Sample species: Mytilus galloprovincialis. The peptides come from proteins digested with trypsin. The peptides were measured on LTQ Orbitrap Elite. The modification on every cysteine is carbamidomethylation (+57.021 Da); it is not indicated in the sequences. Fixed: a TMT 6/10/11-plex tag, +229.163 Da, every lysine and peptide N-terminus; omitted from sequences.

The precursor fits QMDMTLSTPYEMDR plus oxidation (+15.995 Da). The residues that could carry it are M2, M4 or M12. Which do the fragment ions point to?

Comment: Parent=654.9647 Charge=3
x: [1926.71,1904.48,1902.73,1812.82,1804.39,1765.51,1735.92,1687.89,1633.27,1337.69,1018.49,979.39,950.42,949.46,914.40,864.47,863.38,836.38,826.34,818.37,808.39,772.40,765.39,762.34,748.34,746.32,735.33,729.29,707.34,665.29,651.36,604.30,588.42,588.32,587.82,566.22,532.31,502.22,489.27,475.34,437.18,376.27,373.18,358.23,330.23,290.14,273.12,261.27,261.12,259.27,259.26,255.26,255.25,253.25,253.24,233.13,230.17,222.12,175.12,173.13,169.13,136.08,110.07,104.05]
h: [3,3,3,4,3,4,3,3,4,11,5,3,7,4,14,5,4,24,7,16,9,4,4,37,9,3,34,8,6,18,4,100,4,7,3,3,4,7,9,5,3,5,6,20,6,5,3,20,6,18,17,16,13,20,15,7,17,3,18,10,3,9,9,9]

Looking at b4 at 735.33, y6 at 826.34 and b5 at 836.38, the match is with M12, not with M4. Ion evidence (b3 at 604.30, b4 at 735.33 and b5 at 836.38) fits M12, not M2. The modification is placed on M12, which gives QMDMTLSTPYEM(+15.99)DR.

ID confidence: very high, 99%
Ion assignments: 175.12 y1 +R | 290.14 y2 +D | 437.18 y3 +M(+15.99) | 566.22 y4 +E | 729.29 y5 +Y | 826.34 y6 +P | 358.23 b1 +Q | 489.27 b2 +M | 604.30 b3 +D | 735.33 b4 +M | 836.38 b5 +T | 949.46 b6 +L | 273.12 y2-NH3 | 373.18 y3-CH4SO | 502.22 y4-CH4SO | 665.29 y5-CH4SO | 762.34 y6-CH4SO | 863.38 y7-CH4SO | 950.42 y8-CH4SO | 818.37 b5-H2O | 1018.49 b7-H2O | 330.23 a1 | 707.34 a4 | 808.39 a5 | 233.13 internal-PY-CO | 261.12 internal-PY | 104.05 immonium M | 136.08 immonium Y | 230.17 intact tag